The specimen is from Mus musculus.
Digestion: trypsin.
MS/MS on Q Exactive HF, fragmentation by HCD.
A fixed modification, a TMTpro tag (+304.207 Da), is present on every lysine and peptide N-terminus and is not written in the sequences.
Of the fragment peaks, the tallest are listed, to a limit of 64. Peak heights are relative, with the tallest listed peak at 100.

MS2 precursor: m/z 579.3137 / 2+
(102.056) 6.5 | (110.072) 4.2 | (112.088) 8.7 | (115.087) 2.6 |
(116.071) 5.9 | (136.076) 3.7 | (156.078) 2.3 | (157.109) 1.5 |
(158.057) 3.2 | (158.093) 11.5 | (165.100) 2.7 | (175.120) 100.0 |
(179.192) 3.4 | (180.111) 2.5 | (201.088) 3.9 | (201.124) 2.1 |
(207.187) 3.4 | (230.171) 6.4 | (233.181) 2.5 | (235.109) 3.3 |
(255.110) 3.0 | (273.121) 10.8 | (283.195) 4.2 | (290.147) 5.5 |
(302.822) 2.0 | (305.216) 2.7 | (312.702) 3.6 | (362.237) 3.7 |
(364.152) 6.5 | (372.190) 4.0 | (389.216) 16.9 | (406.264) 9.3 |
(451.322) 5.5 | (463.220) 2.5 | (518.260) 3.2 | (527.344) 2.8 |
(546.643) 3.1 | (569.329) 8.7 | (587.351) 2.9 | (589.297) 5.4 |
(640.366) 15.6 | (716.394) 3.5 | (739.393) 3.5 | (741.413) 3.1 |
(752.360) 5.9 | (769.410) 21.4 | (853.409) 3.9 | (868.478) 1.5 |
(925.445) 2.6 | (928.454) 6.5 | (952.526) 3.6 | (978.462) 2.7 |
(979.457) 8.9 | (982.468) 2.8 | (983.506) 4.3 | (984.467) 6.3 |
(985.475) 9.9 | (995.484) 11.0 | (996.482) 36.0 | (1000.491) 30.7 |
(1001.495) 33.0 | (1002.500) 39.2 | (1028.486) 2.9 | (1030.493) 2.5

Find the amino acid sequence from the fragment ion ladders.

Since the precursor at m/z 579.3137 has charge 2+, its neutral mass is 1156.613 Da.

y ladder (C-terminus first), start = water + proton (19.018):
y1 175.120: +156.102 = R
y2 290.147: +115.027 = D
y3 389.216: +99.069 = V
y4 518.260: +129.044 = E
y5 589.297: +71.037 = A
y6 752.360: +163.063 = Y
MH+ minus the last y ion: 405.26 = T with the terminal +304.21

b ladder, read from the N-terminal end, beginning with a proton (1.007):
b1 406.264: +405.257 = T with the terminal +304.21
b2 569.329: +163.065 = Y
b3 640.366: +71.037 = A
b4 769.410: +129.044 = E
b5 868.478: +99.068 = V
b6 983.506: +115.028 = D
Last b ion to whole peptide (MH+, less water): 156.10 = R

TYAEVDR, calculated mass 1156.605 Da, is the peptide that was matched.

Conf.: 99%
Marked peaks: immonium E = 102.056, immonium R-17 = 112.088, immonium Y = 136.076, y1-18 = 157.109, y1-17 = 158.093, y1 = 175.120, internal-AE = 201.088, internal-YA = 235.109, y2-17 = 273.121, y2 = 290.147, tag ion = 305.216, internal-YAE = 364.152, y3-17 = 372.190, y3 = 389.216, b1 = 406.264, internal-YAEV = 463.220, y4 = 518.260, b2 = 569.329, y5 = 589.297, b3 = 640.366, a4 = 741.413, y6 = 752.360, b4 = 769.410, b5 = 868.478, b6 = 983.506